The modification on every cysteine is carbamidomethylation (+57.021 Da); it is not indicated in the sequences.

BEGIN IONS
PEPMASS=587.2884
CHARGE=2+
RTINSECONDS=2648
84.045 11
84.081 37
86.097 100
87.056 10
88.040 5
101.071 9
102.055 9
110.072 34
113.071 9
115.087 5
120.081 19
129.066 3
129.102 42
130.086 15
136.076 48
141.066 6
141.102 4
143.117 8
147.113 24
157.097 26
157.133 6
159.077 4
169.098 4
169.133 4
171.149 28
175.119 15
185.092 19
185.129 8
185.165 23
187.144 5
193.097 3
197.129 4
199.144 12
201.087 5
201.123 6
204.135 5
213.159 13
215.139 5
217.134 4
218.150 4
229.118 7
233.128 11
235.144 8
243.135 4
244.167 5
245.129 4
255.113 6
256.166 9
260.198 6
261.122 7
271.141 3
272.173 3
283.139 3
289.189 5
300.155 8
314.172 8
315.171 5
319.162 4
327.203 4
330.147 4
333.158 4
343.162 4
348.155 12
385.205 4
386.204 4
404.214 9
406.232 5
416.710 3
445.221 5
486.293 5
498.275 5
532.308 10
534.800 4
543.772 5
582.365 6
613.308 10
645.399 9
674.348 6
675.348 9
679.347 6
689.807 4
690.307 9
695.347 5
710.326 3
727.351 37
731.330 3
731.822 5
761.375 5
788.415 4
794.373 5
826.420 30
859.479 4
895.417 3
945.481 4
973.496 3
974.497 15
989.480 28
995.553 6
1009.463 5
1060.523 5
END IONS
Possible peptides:
1) SPYVNYQFR - 99%
Chemical formula: C55H76N14O15 | Explained intensity: 28% | Cleavages seen: 6 of 8 | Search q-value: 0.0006 | From protein: Neurofascin (NFASC, O94856) | Residues: 693-701 | Protein's organism: Homo sapiens
Fragment ions: 84.045 = imm. Q-17; 87.056 = imm. N; 101.071 = imm. Q; 120.081 = imm. F; 136.076 = imm. Y; 157.097 = a_2; 175.119 = y_1; 185.092 = b_2; 330.147 = b_3-18; 348.155 = b_3; 543.772 = y_8^2+; 613.308 = y_4; 710.326 = y_5-17; 727.351 = y_5; 826.420 = y_6; 989.480 = y_7

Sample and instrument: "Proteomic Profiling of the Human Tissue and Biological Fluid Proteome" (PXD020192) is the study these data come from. Sample source (organism): Homo sapiens. Conditions of this sample: material: medulla oblongata; clinical group: normal. Enzyme: trypsin. MS instrument: Q Exactive HF | fragmentation: HCD.